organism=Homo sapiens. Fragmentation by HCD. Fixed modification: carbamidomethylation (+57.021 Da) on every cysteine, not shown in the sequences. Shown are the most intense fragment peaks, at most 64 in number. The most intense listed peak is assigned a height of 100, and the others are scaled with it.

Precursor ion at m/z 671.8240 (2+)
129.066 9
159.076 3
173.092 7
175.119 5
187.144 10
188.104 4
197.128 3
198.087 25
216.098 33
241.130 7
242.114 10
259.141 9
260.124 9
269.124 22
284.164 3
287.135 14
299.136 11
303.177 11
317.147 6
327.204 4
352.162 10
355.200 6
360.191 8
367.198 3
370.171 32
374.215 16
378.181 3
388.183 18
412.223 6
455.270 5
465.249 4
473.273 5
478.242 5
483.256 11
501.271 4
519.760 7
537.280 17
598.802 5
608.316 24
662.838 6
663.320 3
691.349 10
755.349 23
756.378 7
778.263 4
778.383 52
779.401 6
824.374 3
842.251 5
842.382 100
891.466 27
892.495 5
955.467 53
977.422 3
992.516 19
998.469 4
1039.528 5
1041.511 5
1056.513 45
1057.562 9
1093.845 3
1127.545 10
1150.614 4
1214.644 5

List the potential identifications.
AGSATLSM[Oxidation]AYAGAR (99%)

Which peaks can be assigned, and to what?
{"b2": 129.066, "internal-SA": 159.076, "internal-AT": 173.092, "y1": 175.119, "a3": 188.104, "b3-18": 198.087, "b3": 216.098, "internal-SAT-18": 242.114, "a4": 259.141, "internal-SAT": 260.124, "b4-18": 269.124, "b4": 287.135, "y3": 303.177, "internal-GSAT": 317.147, "b5-18": 370.171, "y4": 374.215, "y7^2+": 378.181, "b5": 388.183, "a6": 473.273, "y9^2+": 478.242, "b6-18": 483.256, "b6": 501.271, "y10-18^2+": 519.760, "y5": 537.280, "y6": 608.316, "y7-64": 691.349, "y7": 755.349, "y8-64": 778.383, "y8-18": 824.374, "y8": 842.382, "y9-64": 891.466, "y9": 955.467, "y10-64": 992.516, "y10": 1056.513, "y11": 1127.545}

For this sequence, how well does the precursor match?
From the calculated m/z, 671.8246, an error of -0.9 ppm follows.

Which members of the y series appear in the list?
y1, y3, y4, y5, y6, y7, y8, y9, y10 and y11.

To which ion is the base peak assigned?
What appears at m/z 842.382 is y8, namely the last 8 residues (SMAYAGAR), charge 1+.

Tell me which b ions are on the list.
b2, b3, b4, b5 and b6.